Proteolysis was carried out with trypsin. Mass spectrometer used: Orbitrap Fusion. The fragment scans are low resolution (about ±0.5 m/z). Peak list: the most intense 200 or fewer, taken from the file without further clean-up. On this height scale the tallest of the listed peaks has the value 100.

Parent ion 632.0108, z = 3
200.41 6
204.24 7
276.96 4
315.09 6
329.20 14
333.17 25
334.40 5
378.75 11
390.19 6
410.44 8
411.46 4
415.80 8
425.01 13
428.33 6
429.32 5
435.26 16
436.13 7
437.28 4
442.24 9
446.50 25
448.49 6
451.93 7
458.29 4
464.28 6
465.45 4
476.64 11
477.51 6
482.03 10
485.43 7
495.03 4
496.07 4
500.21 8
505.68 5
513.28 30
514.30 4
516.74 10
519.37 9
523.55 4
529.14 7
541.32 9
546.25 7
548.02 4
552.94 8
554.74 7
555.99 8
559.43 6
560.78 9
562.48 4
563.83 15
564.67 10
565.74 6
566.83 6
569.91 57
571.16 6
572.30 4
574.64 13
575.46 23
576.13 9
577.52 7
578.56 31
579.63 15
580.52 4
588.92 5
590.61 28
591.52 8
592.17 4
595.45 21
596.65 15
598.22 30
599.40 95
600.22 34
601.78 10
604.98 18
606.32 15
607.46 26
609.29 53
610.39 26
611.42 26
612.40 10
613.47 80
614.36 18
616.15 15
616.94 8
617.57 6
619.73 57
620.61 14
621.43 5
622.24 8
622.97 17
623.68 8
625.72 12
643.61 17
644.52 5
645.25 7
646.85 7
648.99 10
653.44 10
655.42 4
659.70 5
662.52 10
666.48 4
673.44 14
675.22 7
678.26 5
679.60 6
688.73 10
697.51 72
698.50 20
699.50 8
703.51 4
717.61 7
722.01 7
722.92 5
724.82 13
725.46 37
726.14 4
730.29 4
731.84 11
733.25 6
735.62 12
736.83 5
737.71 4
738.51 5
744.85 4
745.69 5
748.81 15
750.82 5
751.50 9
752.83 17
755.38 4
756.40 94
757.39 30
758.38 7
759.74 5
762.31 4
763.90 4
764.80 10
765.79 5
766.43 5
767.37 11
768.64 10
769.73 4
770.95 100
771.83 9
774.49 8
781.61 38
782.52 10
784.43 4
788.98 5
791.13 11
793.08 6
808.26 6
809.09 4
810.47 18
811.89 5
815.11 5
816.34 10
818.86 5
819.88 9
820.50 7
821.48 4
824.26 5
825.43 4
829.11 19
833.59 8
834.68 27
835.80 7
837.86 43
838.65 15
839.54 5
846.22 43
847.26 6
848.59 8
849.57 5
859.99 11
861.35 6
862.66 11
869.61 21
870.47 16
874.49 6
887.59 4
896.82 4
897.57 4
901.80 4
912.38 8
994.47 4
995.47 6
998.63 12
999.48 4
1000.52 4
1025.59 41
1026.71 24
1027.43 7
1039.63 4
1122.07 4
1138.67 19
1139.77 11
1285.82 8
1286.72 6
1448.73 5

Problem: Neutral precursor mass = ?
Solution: Evaluating 3 × (m/z − 1.00728) gives 1893.011 Da.

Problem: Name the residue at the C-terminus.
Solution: Lysine (K)

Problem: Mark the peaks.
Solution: 333.17 (y3), 378.75 (y6++), 435.26 (y7++), 513.28 (b9++), 560.78 (b10-H2O++), 563.83 (y9++), 569.91 (b10++), 598.22 (b5), 599.40 (y10++), 609.29 (y5), 610.39 (y5 13C), 643.61 (b11++), 648.99 (y11++), 697.51 (b6), 698.50 (b6 13C), 724.82 (b12++), 756.40 (y6), 757.39 (y6 13C), 781.61 (b13++), 834.68 (y14++), 846.22 (b14++), 869.61 (y7), 998.63 (y8), 999.48 (y8 13C), 1025.59 (b9), 1026.71 (b9 13C), 1138.67 (b10), 1139.77 (b10 13C), 1448.73 (b12)

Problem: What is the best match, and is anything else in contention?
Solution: LLEELVAQELFYLEGK (99%)

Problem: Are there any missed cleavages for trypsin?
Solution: No.

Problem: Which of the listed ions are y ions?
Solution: y3, y5, y6, y7, y8, y9, y10, y11 and y14.